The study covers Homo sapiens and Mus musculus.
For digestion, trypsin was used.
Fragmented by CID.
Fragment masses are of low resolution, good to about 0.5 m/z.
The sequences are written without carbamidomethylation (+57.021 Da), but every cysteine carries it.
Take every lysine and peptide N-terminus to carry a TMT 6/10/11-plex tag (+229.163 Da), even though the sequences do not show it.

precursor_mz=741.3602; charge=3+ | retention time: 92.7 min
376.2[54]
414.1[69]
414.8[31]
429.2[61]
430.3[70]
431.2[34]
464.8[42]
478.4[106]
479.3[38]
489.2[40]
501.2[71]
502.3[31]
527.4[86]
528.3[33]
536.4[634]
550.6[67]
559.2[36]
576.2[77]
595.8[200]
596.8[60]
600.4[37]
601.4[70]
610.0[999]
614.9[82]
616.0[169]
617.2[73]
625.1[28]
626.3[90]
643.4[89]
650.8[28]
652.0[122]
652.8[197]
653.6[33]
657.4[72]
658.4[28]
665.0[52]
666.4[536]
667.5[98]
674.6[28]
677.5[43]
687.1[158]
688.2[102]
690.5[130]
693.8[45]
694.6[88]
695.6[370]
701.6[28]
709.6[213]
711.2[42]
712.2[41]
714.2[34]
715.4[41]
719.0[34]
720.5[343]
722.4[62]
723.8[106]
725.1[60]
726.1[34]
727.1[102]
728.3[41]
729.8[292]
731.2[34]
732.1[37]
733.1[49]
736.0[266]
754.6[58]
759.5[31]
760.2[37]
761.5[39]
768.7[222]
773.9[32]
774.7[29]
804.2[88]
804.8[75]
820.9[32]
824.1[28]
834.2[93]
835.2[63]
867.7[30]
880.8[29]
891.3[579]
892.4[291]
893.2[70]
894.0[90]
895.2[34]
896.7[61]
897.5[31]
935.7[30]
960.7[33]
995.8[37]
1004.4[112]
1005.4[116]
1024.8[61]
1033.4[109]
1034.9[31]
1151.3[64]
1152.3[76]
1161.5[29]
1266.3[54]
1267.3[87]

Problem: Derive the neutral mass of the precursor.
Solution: In daltons, 2221.059, from (m/z − 1.00728) × 3.

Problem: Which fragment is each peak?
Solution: 616.0 is y5 | 687.1 is y6 | 834.2 is y7 | 891.3 is y8 | 1004.4 is y9 | 1151.3 is y10 | 536.4 is b7(2+) | 610.0 is b8(2+) | 666.4 is b9(2+) | 694.6 is b10(2+) | 768.7 is b11(2+) | 804.2 is b12(2+) | 617.2 is y5+i | 835.2 is y7+i | 892.4 is y8+i

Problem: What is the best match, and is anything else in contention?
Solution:
- MNTNHEDFIGFANAQQR	near certain, 99%